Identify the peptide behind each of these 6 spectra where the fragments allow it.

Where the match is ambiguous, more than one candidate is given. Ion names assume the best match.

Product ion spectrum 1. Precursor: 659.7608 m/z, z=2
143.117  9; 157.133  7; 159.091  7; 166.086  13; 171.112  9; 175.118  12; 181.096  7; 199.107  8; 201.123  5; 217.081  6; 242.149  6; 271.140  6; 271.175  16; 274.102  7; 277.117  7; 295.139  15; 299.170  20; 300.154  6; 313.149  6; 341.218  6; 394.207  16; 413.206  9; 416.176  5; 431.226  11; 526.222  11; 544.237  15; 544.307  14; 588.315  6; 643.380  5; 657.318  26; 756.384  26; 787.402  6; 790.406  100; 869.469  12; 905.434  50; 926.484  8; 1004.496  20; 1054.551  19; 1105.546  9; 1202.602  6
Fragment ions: 166.086 = y(1)+; 300.154 = b(3)+; 277.117 = y(2)-H2O+; 157.133 = a(2)+
Likeliest peptide: AIDMADEDYEF, 0.60
Measured neutral mass: 1317.507 Da

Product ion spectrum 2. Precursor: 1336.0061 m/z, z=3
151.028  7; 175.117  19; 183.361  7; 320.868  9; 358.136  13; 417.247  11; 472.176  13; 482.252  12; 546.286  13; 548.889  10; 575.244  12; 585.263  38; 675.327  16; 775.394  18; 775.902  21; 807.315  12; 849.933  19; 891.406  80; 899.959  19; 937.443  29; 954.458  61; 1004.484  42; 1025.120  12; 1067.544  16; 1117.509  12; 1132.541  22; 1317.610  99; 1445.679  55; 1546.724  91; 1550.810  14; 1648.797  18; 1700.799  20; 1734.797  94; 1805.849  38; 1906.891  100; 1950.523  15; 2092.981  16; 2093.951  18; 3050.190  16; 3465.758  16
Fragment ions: 175.117 = y(1)+; 417.247 = y(3)+; 546.286 = y(4)+; 675.327 = y(5)+; 891.406 = y(7)+; 1004.484 = y(8)+; 1132.541 = y(9)+; 1317.610 = y(11)+; 1445.679 = y(12)+; 1546.724 = y(13)+; 1734.797 = y(15)+; 1805.849 = y(16)+; 1906.891 = y(17)+; 2092.981 = y(19)+; 358.136 = b(3)+; 472.176 = b(4)+; 585.263 = b(5)+; 954.458 = b(8)+; 1067.544 = b(9)+
Likeliest peptide: NNENLQQILTNATIM[Oxidation]VVSVTASTTQGQQLSEEELER with an M+1 precursor, 0.85
Calculated monoisotopic mass: 4003.9644 Da
Bond coverage: 19 of 35
Measured neutral mass: 4004.996 Da (M+1 peak)
Order not fixed by the main ion series: N1-E3, Q6-I8, T10-V17, S18-V19, S22-T23, G26-Q27, S30-E31, L34-E35

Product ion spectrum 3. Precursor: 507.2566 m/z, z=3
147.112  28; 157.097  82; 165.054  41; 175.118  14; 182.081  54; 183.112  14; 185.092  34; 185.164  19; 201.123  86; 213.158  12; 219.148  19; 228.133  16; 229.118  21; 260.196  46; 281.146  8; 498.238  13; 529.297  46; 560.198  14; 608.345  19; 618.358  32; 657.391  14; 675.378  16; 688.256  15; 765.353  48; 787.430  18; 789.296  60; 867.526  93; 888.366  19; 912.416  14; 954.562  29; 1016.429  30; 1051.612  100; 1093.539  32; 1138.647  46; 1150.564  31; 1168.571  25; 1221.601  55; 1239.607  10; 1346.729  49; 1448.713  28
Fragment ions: 182.081 = y(1)+; 281.146 = y(2)+; 1448.713 = y(13)+; 228.133 = b(3)+; 1239.607 = b(12)+; 1221.601 = b(12)-H2O+
Likeliest peptide: AGVENGKPTHFTVY, 0.70
Measured neutral mass: 1518.748 Da

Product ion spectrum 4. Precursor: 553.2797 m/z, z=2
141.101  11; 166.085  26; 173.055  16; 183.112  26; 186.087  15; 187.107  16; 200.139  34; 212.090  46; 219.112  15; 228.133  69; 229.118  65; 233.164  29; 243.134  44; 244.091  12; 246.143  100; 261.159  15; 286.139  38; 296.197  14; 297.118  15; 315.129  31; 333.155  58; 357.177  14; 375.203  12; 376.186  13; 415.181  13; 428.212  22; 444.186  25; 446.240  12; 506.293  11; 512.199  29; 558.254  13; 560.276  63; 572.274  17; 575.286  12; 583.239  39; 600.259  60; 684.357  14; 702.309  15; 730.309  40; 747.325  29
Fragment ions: 246.143 = y(2)+; 506.293 = y(4)+; 173.055 = b(2)+; 286.139 = b(3)+; 415.181 = b(4)+; 600.259 = b(6)+; 747.325 = b(7)+; 228.133 = y(2)-H2O+; 229.118 = y(2)-NH3+; 512.199 = b(5)-NH3+; 583.239 = b(6)-NH3+; 730.309 = b(7)-NH3+; 297.118 = int ENA-H2O; 315.129 = int ENA; 333.155 = int NAF; 357.177 = int LEN; 375.203 = int FLN; 428.212 = int LENA; 446.240 = int NAFL
Likeliest peptide: GDLENAFLNL, 0.99
Calculated monoisotopic mass: 1104.5451 Da
Bond coverage: 6 of 9
Measured neutral mass: 1104.545 Da
Order not fixed by the main ion series: G1-D2, N5-A6, N9-L10

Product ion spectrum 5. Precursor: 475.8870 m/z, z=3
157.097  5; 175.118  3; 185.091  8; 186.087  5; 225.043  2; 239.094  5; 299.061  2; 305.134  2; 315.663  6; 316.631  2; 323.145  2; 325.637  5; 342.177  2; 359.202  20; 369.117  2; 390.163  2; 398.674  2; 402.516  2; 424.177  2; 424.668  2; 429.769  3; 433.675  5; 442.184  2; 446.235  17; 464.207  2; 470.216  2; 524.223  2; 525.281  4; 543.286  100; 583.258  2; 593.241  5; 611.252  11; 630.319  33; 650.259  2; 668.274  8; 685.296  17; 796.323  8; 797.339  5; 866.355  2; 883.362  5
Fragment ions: 175.118 = y(1)+; 359.202 = y(3)+; 446.235 = y(4)+; 543.286 = y(5)+; 630.319 = y(6)+; 315.663 = y(6)++; 186.087 = b(2)+; 323.145 = b(3)+; 524.223 = b(6)+; 611.252 = b(7)+; 668.274 = b(8)+; 796.323 = b(9)+; 398.674 = b(9)++; 883.362 = b(10)+; 442.184 = b(10)++; 342.177 = y(3)-NH3+; 525.281 = y(5)-H2O+; 305.134 = b(3)-H2O+; 593.241 = b(7)-H2O+; 650.259 = b(8)-H2O+; 325.637 = b(8)-H2O++; 433.675 = b(10)-NH3++; 583.258 = a(7)+; 157.097 = int SP-CO; 185.091 = int SP
Likeliest peptide: GQHGSGSGQSPSPSR, 0.99
Calculated monoisotopic mass: 1424.6393 Da
Bond coverage: 10 of 14
Measured neutral mass: 1424.639 Da
Order not fixed by the main ion series: G1-Q2, G4-G6, P13-S14

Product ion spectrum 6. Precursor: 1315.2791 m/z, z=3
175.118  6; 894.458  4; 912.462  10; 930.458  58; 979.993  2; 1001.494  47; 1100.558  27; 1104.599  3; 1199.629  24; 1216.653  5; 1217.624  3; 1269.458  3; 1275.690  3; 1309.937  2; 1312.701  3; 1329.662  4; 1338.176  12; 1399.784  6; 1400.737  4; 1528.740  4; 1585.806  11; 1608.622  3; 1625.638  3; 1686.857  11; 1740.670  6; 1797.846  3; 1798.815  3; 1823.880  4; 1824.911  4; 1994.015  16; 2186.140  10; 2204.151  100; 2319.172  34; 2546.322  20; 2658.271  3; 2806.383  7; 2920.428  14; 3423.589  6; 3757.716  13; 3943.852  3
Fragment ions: 175.118 = y(1)+; 930.458 = y(8)+; 1001.494 = y(9)+; 1100.558 = y(10)+; 1199.629 = y(11)+; 1312.701 = y(12)+; 1585.806 = y(15)+; 1686.857 = y(16)+; 912.462 = y(17)++; 1994.015 = y(19)+; 2204.151 = y(21)+; 2319.172 = y(22)+; 1216.653 = y(23)++; 2546.322 = y(24)+; 1338.176 = y(25)++; 3423.589 = y(32)+; 1797.846 = y(34)++; 3757.716 = y(35)+; 1269.458 = b(12)+; 1625.638 = b(15)+; 1740.670 = b(16)+; 2186.140 = y(21)-H2O+; 1329.662 = y(25)-NH3++; 1608.622 = b(15)-NH3+
Likeliest peptide: DAYGNCVT[Dehydrated]VCNM[Oxidation]ENLDPLGIHTGESIVVAPSQTLNDR, 0.75
Measured neutral mass: 3942.815 Da

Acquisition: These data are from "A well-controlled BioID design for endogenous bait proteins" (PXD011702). The sample was sourced from Homo sapiens. Digestion protease: trypsin. The instrument was Q Exactive. Charge deconvolution was applied to those fragments whose charge was readable.